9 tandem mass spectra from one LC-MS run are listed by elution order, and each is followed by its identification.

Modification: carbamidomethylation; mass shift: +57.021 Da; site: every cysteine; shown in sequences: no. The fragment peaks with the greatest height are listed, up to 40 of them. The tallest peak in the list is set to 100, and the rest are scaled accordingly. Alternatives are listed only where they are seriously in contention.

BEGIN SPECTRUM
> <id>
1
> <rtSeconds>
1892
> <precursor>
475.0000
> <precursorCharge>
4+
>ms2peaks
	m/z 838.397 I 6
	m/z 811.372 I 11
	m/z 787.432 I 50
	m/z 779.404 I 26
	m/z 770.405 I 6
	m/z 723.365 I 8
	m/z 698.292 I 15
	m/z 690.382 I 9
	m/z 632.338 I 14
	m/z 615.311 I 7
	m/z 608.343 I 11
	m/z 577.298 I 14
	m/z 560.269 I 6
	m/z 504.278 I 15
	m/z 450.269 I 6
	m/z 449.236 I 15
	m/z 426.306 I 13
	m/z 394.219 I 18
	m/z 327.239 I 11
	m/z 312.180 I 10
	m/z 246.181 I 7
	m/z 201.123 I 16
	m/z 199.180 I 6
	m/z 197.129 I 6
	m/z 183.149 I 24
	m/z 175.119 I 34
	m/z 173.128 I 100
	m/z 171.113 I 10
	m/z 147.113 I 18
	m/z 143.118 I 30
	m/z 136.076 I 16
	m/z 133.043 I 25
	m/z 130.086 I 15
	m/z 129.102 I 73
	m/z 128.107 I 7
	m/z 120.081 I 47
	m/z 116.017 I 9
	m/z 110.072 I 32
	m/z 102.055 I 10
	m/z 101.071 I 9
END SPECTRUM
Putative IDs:
- SLTEGHCLIVPLQHHR (strong)
Molecular formula: C82H133N27O23S; Protein: CWF19-like protein 2 (CWF19L2, Q2TBE0); Protein's organism: Homo sapiens
Interpreted peaks:
mz,ion
101.07,Imm-Q
102.06,Imm-E
110.07,Imm-H
133.04,Imm-C(cam)
173.13,a2
175.12,y1
197.13,internal-VP
201.12,b2
312.18,y2
394.22,y6^2
449.24,y3
560.27,y4-17
577.30,y4
690.38,y5
770.41,y6-17
787.43,y6

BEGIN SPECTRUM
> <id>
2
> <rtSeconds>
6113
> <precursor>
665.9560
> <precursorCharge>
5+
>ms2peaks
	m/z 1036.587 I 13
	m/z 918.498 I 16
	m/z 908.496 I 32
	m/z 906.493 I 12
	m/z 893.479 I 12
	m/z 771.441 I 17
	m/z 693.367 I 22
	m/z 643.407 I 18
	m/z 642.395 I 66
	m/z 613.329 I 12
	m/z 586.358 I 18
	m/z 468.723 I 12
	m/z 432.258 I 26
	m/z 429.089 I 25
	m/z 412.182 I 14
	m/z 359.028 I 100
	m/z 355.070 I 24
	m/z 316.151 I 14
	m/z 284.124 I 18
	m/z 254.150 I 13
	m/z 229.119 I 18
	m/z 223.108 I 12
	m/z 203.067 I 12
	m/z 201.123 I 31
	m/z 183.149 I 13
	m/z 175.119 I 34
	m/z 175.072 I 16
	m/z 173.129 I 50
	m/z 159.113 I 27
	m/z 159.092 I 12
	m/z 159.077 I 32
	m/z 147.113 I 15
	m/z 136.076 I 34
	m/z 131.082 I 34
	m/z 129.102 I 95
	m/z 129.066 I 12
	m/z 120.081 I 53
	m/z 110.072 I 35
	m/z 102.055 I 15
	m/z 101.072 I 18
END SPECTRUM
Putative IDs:
- ASLDSVFSDKLHSKYELQQIKHEPIASVR (strong)
Molecular formula: C148H237N41O46; Protein: Lysine-specific demethylase RSBN1L (RSBN1L, Q6PCB5); Protein's organism: Homo sapiens
Interpreted peaks:
mz,ion
101.07,Imm-Q
102.06,Imm-E
110.07,Imm-H
120.08,Imm-F
131.08,a2
136.08,Imm-Y
159.08,b2
175.12,y1
254.15,b3-18
316.15,internal-SLD
432.26,y4
642.40,y6
771.44,y7
908.50,y8
918.50,y23^3
1036.59,y9

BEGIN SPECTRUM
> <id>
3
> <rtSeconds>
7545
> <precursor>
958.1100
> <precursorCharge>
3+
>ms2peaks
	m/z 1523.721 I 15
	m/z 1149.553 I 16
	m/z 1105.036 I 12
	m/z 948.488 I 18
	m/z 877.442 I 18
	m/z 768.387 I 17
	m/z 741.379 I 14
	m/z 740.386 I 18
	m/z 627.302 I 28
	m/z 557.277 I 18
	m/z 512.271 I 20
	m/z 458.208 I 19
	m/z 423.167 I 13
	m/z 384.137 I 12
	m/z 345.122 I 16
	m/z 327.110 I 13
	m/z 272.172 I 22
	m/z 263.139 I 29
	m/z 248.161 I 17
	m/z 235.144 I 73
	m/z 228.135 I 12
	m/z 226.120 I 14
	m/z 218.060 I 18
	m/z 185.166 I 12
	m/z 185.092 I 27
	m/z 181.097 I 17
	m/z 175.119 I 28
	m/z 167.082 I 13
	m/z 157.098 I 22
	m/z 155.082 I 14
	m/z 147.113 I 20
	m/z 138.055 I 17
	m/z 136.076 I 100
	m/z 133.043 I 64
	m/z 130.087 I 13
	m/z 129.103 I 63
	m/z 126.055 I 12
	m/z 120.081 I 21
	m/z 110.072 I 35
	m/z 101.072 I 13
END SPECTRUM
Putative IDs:
- VYCGPSPSCLVQ(+0.98)SSSLSNAHIDYTTK (strong)
Molecular formula: C122H190N32O44S2; Protein: Host cell factor 1 (HCFC1, P51610); Protein's organism: Homo sapiens
Interpreted peaks:
mz,ion
110.07,Imm-H
129.10,y1-18
130.09,y1-17
133.04,Imm-C(cam)
136.08,Imm-Y
147.11,y1
155.08,internal-GP
157.10,internal-PS-28
167.08,internal-PS-18
185.09,internal-PS
218.06,internal-CG
235.14,a2
248.16,y2
263.14,b2
327.11,internal-PSC-18
345.12,internal-PSC
423.17,b3
458.21,internal-PSCL
512.27,y4
557.28,internal-PSCLV
627.30,y5
740.39,y6
877.44,y7
948.49,y8
1105.04,y20^2
1149.55,y10
1523.72,y14

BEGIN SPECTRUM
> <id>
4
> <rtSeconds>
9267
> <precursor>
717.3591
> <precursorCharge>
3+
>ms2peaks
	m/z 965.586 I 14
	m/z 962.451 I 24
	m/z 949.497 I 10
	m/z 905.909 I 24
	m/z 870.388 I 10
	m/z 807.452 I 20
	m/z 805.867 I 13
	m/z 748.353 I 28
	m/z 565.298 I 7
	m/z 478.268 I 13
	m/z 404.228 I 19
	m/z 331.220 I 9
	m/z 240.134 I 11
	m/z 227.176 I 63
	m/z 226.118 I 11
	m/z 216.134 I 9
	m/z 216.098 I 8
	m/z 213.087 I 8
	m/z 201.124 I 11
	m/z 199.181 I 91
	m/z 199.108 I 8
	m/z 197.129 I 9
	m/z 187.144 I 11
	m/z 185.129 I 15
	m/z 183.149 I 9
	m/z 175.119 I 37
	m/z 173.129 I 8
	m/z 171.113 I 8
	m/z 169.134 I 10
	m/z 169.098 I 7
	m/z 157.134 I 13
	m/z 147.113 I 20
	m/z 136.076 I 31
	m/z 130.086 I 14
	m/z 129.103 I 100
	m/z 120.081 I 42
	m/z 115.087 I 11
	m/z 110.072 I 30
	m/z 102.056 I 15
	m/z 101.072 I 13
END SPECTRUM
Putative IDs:
- LLLAEDSEEEVDFLSERR (strong)
Molecular formula: C92H148N24O35; Protein: Mediator of DNA damage checkpoint protein 1 (MDC1, Q14676); Protein's organism: Homo sapiens
Interpreted peaks:
mz,ion
102.06,Imm-E
120.08,Imm-F
157.13,internal-LA-28
173.13,internal-LS-28
175.12,y1
185.13,internal-LA
199.18,a2
201.12,internal-LS
227.18,b2
331.22,y2
404.23,y6^2
748.35,y12^2
805.87,y13^2
807.45,y6
870.39,y14^2
905.91,y15^2
962.45,y16^2

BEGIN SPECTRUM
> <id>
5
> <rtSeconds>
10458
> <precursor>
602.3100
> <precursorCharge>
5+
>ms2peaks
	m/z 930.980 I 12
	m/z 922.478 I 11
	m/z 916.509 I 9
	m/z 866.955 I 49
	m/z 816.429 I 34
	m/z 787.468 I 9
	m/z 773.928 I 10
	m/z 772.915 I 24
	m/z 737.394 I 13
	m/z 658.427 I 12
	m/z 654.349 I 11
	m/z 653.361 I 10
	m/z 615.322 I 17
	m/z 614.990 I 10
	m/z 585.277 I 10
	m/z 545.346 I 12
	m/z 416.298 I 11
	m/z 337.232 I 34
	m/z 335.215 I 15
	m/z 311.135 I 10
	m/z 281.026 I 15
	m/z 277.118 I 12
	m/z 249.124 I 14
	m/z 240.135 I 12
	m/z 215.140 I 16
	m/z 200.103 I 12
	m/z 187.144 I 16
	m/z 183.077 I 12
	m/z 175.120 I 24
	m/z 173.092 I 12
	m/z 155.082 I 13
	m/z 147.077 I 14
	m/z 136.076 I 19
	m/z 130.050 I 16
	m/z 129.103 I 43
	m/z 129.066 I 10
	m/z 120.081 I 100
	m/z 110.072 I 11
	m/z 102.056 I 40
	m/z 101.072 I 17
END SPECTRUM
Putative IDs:
- QKLTAEFEEAQTSACRLQEELEKLR (strong)
Molecular formula: C127H211N37O45S; Protein: Ribosome-binding protein 1 (RRBP1, Q9P2E9); Protein's organism: Homo sapiens
Interpreted peaks:
mz,ion
101.07,a1
102.06,Imm-E
120.08,Imm-F
155.08,internal-TA-18
173.09,internal-TA
175.12,y1
187.14,internal-LT-28
200.10,internal-AQ
215.14,internal-LT
240.14,b2-17
249.12,internal-EF-28
277.12,internal-EF
416.30,y3
545.35,y4
653.36,b6-18
654.35,b6-17
658.43,y5
737.39,y11^2
772.92,y12^2
787.47,y6
816.43,y13^2
866.96,y14^2
916.51,y7
922.48,y15-17^2
930.98,y15^2

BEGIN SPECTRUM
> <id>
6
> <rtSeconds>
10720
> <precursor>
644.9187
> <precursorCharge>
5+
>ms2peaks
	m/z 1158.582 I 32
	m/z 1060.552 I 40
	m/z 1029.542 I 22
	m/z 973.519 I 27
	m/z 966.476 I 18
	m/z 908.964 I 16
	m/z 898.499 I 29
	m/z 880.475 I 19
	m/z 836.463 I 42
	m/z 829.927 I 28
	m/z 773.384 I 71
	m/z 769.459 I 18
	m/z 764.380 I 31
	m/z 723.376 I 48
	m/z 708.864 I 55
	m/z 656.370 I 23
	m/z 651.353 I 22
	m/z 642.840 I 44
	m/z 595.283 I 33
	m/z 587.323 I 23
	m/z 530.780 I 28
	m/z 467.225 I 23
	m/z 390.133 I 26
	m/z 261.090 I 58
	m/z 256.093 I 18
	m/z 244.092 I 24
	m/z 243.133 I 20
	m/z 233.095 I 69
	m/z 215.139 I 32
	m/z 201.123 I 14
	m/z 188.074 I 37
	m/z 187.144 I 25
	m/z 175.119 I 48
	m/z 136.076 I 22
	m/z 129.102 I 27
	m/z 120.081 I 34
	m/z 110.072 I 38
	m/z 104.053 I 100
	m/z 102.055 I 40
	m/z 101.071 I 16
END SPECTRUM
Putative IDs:
- MEEIGRISIEMN(+0.98)GTLEDQLSHLKQYER (very strong)
Molecular formula: C136H222N38O48S2; Protein: Alpha-actinin-4 (ACTN4, O43707); Protein's organism: Homo sapiens
Interpreted peaks:
mz,ion
101.07,Imm-Q
102.06,Imm-E
104.05,Imm-M
110.07,Imm-H
136.08,Imm-Y
175.12,y1
187.14,internal-TL-28
201.12,internal-IS
215.14,internal-TL
233.10,a2
243.13,internal-EI
244.09,internal-DQ
261.09,b2
390.13,b3
467.23,y3
530.78,y8^2
587.32,y9^2
595.28,y4
642.84,y10-17^2
651.35,y10^2
708.86,y11^2
723.38,y5
764.38,y12-18^2
773.38,y12^2
829.93,y13^2
836.46,y6
908.96,y15^2
966.48,y16^2
973.52,y7
1029.54,b9
1060.55,y8
1158.58,b10

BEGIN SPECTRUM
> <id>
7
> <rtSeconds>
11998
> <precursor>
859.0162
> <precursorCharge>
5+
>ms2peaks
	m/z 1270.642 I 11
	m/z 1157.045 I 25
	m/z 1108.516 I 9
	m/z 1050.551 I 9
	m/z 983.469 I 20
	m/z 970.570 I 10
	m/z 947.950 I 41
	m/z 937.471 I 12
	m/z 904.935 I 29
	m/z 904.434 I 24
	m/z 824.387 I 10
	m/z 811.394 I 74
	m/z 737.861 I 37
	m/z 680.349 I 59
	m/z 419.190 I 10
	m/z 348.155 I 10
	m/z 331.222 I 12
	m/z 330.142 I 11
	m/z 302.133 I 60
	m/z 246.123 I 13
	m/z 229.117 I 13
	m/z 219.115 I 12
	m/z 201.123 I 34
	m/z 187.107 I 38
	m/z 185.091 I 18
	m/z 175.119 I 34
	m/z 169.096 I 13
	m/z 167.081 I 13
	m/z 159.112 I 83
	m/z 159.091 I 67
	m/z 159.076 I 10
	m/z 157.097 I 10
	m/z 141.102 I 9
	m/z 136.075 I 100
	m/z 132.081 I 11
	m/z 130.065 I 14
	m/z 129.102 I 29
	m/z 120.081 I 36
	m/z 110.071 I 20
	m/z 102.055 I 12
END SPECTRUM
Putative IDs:
- SVDLGEDNVTEQTNHIIIPSYASWFDYNCIHVIERR (strong)
Molecular formula: C189H284N52O61S; Protein: SWI/SNF complex subunit SMARCC1 (SMARCC1, Q92922); Protein's organism: Homo sapiens
Interpreted peaks:
mz,ion
102.06,Imm-E
110.07,Imm-H
120.08,Imm-F
136.08,Imm-Y
157.10,internal-PS-28
159.08,internal-AS
159.09,Imm-W
159.11,a2
167.08,internal-PS-18
169.10,b2-18
175.12,y1
185.09,internal-PS
187.11,b2
201.12,internal-VT
229.12,internal-DL
302.13,b3
330.14,internal-PSY-18
331.22,y2
348.16,internal-PSY
419.19,internal-PSYA
680.35,y10^2
737.86,y11^2
811.39,y12^2
904.43,y13^2
904.94,y13^2 iso1
947.95,y14^2
983.47,y15^2
1108.52,y17^2
1157.05,y18^2

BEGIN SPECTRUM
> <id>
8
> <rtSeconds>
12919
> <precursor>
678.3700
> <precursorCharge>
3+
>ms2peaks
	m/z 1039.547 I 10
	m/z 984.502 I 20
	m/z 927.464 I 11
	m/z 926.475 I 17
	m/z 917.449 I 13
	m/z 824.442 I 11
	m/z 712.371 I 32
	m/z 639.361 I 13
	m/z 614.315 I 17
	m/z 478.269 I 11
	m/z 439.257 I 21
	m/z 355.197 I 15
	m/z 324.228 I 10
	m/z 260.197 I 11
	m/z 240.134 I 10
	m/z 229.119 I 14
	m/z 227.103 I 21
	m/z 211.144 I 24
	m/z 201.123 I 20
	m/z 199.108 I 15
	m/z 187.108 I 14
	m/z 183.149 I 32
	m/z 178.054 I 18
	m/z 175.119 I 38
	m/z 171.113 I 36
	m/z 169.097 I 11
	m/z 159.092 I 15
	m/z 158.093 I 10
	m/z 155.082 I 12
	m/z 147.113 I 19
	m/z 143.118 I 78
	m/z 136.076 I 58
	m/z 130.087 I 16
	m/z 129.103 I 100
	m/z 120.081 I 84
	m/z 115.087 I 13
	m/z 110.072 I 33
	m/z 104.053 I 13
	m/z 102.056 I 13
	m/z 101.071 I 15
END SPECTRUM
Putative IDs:
- AVPEKSTAPLLDVFSSMLK (strong)
Molecular formula: C92H153N21O28S; Protein: Death-inducer obliterator 1 (DIDO1, Q9BTC0); Protein's organism: Homo sapiens
Interpreted peaks:
mz,ion
102.06,Imm-E
104.05,Imm-M
120.08,Imm-F
129.10,y1-18
130.09,y1-17
143.12,a2
147.11,y1
171.11,b2
260.20,y2
324.23,internal-PLL
355.20,internal-PEK
439.26,internal-PLLD
478.27,y4
614.32,internal-PEKSTA
712.37,y6
926.48,y8
1039.55,y9

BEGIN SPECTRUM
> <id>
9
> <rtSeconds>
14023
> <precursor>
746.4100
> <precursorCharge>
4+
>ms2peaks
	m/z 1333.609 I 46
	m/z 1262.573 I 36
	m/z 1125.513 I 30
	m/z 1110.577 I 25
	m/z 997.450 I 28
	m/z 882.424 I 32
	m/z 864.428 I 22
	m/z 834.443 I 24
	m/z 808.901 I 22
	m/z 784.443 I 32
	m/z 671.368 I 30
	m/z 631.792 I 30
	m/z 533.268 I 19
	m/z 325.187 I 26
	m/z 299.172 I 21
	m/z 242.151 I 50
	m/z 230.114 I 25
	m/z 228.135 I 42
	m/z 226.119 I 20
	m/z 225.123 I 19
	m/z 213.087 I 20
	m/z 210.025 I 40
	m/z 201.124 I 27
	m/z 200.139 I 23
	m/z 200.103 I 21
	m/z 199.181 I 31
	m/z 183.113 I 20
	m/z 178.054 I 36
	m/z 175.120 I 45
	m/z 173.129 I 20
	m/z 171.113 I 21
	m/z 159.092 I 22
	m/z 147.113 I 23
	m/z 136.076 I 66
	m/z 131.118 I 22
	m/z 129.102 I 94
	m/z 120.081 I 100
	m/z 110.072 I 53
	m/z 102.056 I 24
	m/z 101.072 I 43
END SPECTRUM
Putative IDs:
- IQTLSQLLLNLQAVIAHQDSYVETQR picked at isotope +1 (strong)
Molecular formula: C131H217N37O42; Protein: Rho guanine nucleotide exchange factor 18 (ARHGEF18, Q6ZSZ5); Protein's organism: Homo sapiens
Interpreted peaks:
mz,ion
101.07,Imm-Q
102.06,Imm-E
110.07,Imm-H
136.08,Imm-Y
171.11,internal-AV
173.13,internal-LS-28
175.12,y1
183.11,internal-LS-18
200.10,internal-QA
200.14,internal-LN-28
201.12,internal-LS
225.12,b2-17
228.14,internal-LN
230.11,internal-QT
242.15,b2
299.17,internal-QAV
325.19,b3-18
533.27,y4
631.79,y10^2
671.37,b6
784.44,b7
808.90,y14^2
864.43,y7-18
882.42,y7
997.45,y8
1125.51,y9
1262.57,y10
1333.61,y11

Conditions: Sample species: Homo sapiens. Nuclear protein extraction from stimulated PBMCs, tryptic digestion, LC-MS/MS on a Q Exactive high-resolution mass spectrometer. Conditions of this sample: material: peripheral blood mononuclear cells; treatment: inflammatory stimulation; extract: nuclear proteins; method: Q Exactive LC-MS/MS. Digestion enzyme: trypsin. For these spectra the fragmentation method was HCD.